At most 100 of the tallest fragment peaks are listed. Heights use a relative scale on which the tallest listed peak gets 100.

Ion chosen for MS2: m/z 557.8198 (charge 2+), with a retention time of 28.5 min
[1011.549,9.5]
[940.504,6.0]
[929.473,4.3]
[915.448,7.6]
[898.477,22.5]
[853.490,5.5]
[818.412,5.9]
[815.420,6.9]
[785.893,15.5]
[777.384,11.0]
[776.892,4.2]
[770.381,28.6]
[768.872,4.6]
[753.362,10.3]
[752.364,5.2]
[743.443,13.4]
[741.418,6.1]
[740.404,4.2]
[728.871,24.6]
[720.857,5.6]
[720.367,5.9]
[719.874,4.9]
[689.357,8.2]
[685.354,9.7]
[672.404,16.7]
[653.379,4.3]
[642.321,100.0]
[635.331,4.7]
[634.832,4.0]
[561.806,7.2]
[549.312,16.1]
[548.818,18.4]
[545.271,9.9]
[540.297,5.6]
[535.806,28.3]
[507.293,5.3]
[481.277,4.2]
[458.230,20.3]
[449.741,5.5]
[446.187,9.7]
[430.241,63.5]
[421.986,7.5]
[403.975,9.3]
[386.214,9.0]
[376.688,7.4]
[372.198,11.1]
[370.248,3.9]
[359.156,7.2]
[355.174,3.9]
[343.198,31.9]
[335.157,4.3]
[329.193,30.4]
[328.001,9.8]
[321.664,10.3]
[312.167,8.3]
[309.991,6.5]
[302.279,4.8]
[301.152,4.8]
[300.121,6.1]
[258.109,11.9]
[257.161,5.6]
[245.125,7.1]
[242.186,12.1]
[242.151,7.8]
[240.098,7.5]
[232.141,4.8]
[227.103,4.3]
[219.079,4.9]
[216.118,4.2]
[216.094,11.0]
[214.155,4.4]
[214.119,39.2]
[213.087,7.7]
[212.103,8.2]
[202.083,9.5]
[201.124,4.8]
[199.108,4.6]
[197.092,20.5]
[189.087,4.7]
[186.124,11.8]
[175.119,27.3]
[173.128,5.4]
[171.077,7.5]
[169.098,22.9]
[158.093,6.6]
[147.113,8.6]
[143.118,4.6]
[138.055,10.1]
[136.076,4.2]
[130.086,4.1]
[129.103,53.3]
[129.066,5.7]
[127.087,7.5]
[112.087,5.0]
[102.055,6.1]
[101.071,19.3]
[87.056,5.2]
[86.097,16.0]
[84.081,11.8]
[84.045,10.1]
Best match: TNRAPLSLSR
Confidence in the match: firm, 99%
Mods: none | Molecular formula: C46H83N17O15 | Precursor mass error: -0.4 ppm | Bonds covered: 9 of 9 | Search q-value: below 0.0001 | Neutral mass: 1113.625 Da
Peak labels:
175.119: y1
548.818: prec-H2O++
672.404: y6
549.312: prec-NH3++
86.097: imm L/I
743.443: y7
372.198: b3
216.094: b2
245.125: y2-NH3
158.093: y1-NH3
940.504: b9
540.297: b5
853.490: b8
507.293: y9++
87.056: imm N
112.087: imm R-NH3
653.379: b6
740.404: b7
355.174: b3-NH3
Looks chimeric with: VNSTEQLKQPDTPGR, 3+, precursor 557.29. Ions: b2 214.119, y2 232.141, b3 301.152, y3 329.193, y4 430.241, y5 545.271, y6 642.321, y7 770.381, y8 898.477

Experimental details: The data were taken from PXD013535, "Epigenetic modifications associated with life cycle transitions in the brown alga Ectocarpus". Biological source: Ectocarpus siliculosus. Sample details: strain: Ec32; material: histones from isolated nuclei; extract: acid-extracted histones, SDS-PAGE gel band, protease digest. Protease: trypsin. Spectra from Q Exactive HF-X, fragmentation method HCD.